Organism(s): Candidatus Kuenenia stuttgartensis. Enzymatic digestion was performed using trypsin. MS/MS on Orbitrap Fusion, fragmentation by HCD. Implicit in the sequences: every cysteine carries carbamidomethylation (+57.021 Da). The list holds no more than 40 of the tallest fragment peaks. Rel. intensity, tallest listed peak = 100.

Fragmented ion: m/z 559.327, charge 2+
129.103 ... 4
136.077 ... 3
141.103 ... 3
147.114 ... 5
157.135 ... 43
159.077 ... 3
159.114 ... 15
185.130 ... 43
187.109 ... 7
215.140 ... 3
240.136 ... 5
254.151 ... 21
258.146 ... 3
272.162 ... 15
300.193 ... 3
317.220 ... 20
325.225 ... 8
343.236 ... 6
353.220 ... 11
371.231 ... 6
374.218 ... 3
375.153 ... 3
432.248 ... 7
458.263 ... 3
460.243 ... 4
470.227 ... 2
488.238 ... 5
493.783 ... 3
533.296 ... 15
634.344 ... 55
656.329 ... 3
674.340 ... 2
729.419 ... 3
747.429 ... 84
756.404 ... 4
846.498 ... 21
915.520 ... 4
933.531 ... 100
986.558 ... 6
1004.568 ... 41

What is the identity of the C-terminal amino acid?
Lysine (K).

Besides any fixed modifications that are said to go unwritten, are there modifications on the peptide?
No, there is none to report.

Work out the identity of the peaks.
147.114: y1 +K; 317.220: y3 +GI; 432.248: y4 +D; 533.296: y5 +T; 634.344: y6 +T; 747.429: y7 +I; 374.218: y7(2+); 846.498: y8 +V; 933.531: y9 +S; 1004.568: y10 +A; 185.130: b2 +IA; 272.162: b3 +S; 371.231: b4 +V; 129.103: y1-H2O; 300.193: y3-NH3; 258.146: y5-H2O(2+); 729.419: y7-H2O; 915.520: y9-H2O; 458.263: y9-H2O(2+); 986.558: y10-H2O; 493.783: y10-H2O(2+); 254.151: b3-H2O; 353.220: b4-H2O; 157.135: a2; 343.236: a4; 159.077: internal AS; 159.114: internal SV-CO; 187.109: internal SV; 215.140: internal IT; 375.153: internal TTDG

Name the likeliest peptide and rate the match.
IASVITTDGIK, secure

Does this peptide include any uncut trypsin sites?
No site was missed.

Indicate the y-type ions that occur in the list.
y1, y3, y4, y5, y6, y7, y8, y9 and y10.

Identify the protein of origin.
Putative phosphoglucomutase (pgm, A0A6G7GY81, Kuenenia stuttgartiensis), residues 485 to 495.